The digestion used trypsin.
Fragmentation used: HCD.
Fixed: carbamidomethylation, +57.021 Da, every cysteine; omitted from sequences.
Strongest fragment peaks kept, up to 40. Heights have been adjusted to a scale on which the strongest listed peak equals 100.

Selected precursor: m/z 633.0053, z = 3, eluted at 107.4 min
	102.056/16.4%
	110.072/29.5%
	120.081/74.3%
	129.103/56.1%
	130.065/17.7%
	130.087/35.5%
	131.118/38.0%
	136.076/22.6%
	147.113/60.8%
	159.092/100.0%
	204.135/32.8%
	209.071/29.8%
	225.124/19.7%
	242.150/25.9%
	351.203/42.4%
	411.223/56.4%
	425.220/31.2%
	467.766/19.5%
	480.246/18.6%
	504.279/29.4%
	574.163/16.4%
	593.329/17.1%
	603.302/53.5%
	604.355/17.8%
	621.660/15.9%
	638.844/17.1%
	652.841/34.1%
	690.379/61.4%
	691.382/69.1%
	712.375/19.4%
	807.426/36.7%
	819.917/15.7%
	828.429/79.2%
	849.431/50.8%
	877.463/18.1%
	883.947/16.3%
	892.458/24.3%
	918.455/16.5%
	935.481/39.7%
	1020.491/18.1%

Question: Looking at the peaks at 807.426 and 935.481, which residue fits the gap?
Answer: Delta = 128.055; match: glutamine (Q) (residue mass 128.059).

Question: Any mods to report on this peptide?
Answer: Nope.

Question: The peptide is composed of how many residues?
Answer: It contains 16 residues.

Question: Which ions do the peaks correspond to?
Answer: 102.06 immonium E, 110.07 immonium H, 120.08 immonium F, 129.10 y1-H2O, 130.09 y1-NH3, 147.11 y1, 225.12 b2-NH3, 242.15 b2, 351.20 y3, 425.22 b7++, 480.25 y4, 593.33 y5, 603.30 b10++, 652.84 b11++, 712.38 b6, 807.43 y7, 819.92 y14-NH3++, 828.43 y14++, 849.43 b7, 883.95 y15-NH3++, 892.46 y15++, 918.46 y8-NH3, 935.48 y8

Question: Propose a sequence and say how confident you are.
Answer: LQAERNHLQDVLEGFK - 99%

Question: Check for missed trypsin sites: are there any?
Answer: Yes: after R5 (1 in all).